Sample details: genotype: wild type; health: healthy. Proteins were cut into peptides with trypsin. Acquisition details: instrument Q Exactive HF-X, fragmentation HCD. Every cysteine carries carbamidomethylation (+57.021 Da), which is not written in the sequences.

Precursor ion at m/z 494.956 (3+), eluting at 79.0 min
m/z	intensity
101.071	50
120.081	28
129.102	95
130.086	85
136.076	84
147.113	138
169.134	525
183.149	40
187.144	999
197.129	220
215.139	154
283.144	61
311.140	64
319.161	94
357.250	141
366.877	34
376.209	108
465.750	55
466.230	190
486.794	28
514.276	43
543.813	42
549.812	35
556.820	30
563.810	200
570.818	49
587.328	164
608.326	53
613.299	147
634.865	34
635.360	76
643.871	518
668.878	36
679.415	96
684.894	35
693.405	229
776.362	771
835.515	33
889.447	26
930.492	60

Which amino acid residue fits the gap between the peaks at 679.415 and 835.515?
Taking the difference yields 156.100, in agreement with arginine (R), residue mass 156.101.

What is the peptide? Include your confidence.
PVLSNHRPPQPLK (99%)

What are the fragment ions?
169.13: a2; 643.87: y11^2; 693.41: y12^2; 197.13: b2; 563.81: b10^2; 587.33: y10^2; 357.25: y3; 147.11: y1; 679.42: y6; 129.10: y1-H2O; 130.09: y1-NH3; 635.36: y11-NH3^2; 101.07: imm. Q; 543.81: y9^2; 668.88: b12^2; 684.89: y12-NH3^2; 634.87: y11-H2O^2; 835.52: y7; 486.79: y8^2